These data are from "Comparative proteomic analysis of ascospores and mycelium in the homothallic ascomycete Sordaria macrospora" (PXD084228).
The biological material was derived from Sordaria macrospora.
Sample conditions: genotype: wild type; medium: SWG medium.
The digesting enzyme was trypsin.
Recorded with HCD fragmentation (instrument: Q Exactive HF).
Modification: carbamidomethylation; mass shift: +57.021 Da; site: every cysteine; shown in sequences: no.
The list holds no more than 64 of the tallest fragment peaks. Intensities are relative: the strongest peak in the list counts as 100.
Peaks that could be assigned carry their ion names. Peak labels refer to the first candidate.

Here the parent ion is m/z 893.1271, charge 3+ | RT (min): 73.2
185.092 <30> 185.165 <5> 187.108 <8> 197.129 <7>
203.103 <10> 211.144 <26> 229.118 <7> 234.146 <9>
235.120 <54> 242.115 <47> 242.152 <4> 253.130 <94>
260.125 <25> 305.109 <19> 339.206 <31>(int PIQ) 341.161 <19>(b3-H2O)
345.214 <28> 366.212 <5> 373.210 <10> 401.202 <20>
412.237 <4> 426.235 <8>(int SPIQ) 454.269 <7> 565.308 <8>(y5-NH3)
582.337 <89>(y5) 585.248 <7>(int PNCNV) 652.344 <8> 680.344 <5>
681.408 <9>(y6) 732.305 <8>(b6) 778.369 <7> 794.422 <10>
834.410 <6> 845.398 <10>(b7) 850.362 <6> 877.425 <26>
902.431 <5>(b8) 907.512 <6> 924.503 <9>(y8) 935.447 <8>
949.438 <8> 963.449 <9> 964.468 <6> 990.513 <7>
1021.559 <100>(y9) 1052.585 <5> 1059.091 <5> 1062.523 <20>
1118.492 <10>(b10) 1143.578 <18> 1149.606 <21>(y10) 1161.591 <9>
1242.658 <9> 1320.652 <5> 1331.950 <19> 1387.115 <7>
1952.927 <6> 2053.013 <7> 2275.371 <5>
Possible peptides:
* FPNCNVIGTDISPIQPGWVPPNVR (90%)
Modified residues: only the fixed ones; Explained intensity: 34%; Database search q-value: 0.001; Neutral mass: 2676.359 Da; Order not shown by the fragments: F1-V6, T9-D10, I11-I14, G17-W18, P20-R24